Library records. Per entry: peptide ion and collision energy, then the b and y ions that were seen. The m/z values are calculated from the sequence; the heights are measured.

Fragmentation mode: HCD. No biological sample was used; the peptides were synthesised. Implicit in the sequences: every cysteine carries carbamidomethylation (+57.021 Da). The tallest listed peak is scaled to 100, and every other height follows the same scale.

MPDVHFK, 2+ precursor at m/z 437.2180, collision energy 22
147.113	5	y1
229.101	3	b2
294.181	4	y2
323.171	6	y5++
344.127	1	b3
371.698	86	y6++
431.240	3	y3
530.309	7	y4
580.255	3	b5
645.336	21	y5
727.323	3	b6
742.388	100	y6

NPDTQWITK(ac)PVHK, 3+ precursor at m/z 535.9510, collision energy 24
147.113	5	y1
212.103	6	b2
240.650	6	y4++
284.172	7	y2
325.703	5	y5++
327.130	2	b3
376.227	25	y6++
428.178	3	b4
432.769	17	y7++
480.293	43	y4
525.808	18	y8++
556.236	16	b5
589.838	3	y9++
640.362	7	y10++
650.398	21	y5
697.875	10	y11++
730.370	1	b12++
742.315	37	b6
746.401	12	y12++
751.446	100	y6
855.400	5	b7
864.530	11	y7
956.447	2	b8
1050.609	2	y8

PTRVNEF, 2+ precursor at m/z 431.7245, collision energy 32
166.086	72	y1
199.108	7	b2
284.664	30	b5++
349.185	21	b6++
355.209	20	b3
454.277	13	b4
568.320	68	b5
664.341	22	y5
697.363	51	b6
765.389	100	y6

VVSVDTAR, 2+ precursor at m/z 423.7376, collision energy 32
175.119	15	y1
199.144	12	b2
246.156	2	y2
286.176	1	b3
347.204	23	y3
462.231	13	y4
561.299	9	y5
648.331	100	y6
747.400	12	y7

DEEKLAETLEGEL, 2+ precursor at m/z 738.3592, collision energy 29
132.102	92	y1
245.077	66	b2
261.145	26	y2
318.166	51	y3
374.119	38	b3
447.209	45	y4
458.717	36	b8++
502.214	23	b4
515.259	15	b9++
560.293	23	y5
579.780	32	b10++
608.291	28	b11++
615.298	68	b5
661.340	23	y6
686.336	81	b6
790.383	9	y7
815.378	83	b7
916.426	100	b8
1029.510	66	b9
1158.552	49	b10
1215.574	34	b11
1344.617	17	b12

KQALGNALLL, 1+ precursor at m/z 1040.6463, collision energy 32
257.161	11	b2
328.198	24	b3
441.282	47	b4
498.303	20	b5
612.346	27	b6
683.383	64	b7
713.456	9	y7
796.468	100	b8
909.552	91	b9

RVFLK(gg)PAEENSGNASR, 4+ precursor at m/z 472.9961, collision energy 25
167.098	2	y3++
175.119	11	y1
224.119	4	y4++
256.177	9	b2
262.151	23	y2
296.146	7	y6++
333.188	44	y3
379.737	59	b5++
403.245	25	b3
428.264	4	b6++
447.231	61	y4
463.782	7	b7++
504.252	46	y5
516.329	58	b4
528.303	9	b8++
566.255	100	y11++
572.288	3	b15+++
591.284	25	y6
592.825	18	b9++
649.846	24	b10++
687.324	8	y12++
693.362	5	b11++
705.327	12	y7
721.873	8	b12++
758.467	26	b5
778.894	4	b13++
834.370	6	y8
963.413	8	y9
1034.450	3	y10

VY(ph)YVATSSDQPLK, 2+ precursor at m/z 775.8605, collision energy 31
147.113	5	y1
260.197	2	y2
343.105	100	b2
357.250	31	y3
485.308	9	y4
506.169	83	b3
600.335	4	y5
605.237	19	b4
676.274	5	b5
687.367	8	y6
774.399	23	y7
875.447	45	y8
946.484	75	y9
1045.552	27	y10
1208.616	30	y11
1451.645	5	y12